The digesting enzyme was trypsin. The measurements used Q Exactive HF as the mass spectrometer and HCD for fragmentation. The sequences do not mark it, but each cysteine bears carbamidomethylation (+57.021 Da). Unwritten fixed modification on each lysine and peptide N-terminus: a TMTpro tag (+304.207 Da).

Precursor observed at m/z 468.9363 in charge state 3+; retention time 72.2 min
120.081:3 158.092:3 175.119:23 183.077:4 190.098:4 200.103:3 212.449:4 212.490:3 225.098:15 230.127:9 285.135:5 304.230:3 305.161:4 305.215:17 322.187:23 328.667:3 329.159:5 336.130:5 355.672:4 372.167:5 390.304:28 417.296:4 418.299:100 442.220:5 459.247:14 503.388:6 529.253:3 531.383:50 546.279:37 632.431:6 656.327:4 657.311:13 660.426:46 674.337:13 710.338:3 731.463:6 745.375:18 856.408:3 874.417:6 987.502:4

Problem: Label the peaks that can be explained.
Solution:
m/z 175.119: y1
m/z 322.187: y2
m/z 459.247: y3
m/z 230.127: y3^2
m/z 546.279: y4
m/z 674.337: y5
m/z 745.375: y6
m/z 874.417: y7
m/z 987.502: y8
m/z 418.299: b1
m/z 531.383: b2
m/z 660.426: b3
m/z 731.463: b4
m/z 158.092: y1-NH3
m/z 305.161: y2-NH3
m/z 442.220: y3-NH3
m/z 529.253: y4-NH3
m/z 656.327: y5-H2O
m/z 657.311: y5-NH3
m/z 328.667: y5-H2O^2
m/z 329.159: y5-NH3^2
m/z 856.408: y7-H2O
m/z 390.304: a1
m/z 503.388: a2
m/z 632.431: a3
m/z 200.103: internal AQ
m/z 225.098: internal SH
m/z 285.135: internal HF
m/z 372.167: internal SHF
m/z 120.081: Imm-F
m/z 305.215: intact tag

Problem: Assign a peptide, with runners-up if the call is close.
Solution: LLEAQSHFR
Confidence: 99%

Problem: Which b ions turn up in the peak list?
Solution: b1, b2, b3 and b4.

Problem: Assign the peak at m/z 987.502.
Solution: The annotation at m/z 987.502 is y8, which stands for the last 8 residues (LEAQSHFR), charge 1+.